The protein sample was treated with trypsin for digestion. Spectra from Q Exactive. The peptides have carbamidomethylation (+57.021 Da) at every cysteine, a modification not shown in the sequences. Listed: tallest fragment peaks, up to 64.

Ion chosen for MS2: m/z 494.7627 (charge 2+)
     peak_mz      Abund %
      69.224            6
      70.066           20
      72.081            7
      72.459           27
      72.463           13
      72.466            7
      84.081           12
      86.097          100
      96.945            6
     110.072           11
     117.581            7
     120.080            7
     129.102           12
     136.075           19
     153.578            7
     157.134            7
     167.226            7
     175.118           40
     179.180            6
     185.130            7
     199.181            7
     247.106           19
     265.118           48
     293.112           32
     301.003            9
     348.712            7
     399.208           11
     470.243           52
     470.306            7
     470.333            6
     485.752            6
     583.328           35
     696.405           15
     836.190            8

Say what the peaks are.
| m/z | ion |
|---|---|
| 175.118 | y1 +R |
| 399.208 | y3 +SH |
| 470.243 | y4 +A |
| 583.328 | y5 +I |
| 696.405 | y6 +L |
| 348.712 | y6^2 |
| 293.112 | b2 +EY |
| 265.118 | a2 |
| 485.752 | precursor-H2O^2 |
| 86.097 | Imm-L/I |
| 110.072 | Imm-H |
| 136.075 | Imm-Y |

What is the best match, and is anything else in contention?
#1 EYLIASHR	very high

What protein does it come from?
Nicotinate-nucleotide--dimethylbenzimidazole phosphoribosyltransferase (cobT, A0A0K2GCC8), residues 284 to 291.

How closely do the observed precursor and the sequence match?
m/z calculated: 494.7642. Resulting error: -3.0 ppm.

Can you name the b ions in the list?
b2.

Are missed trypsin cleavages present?
Missed sites: 0.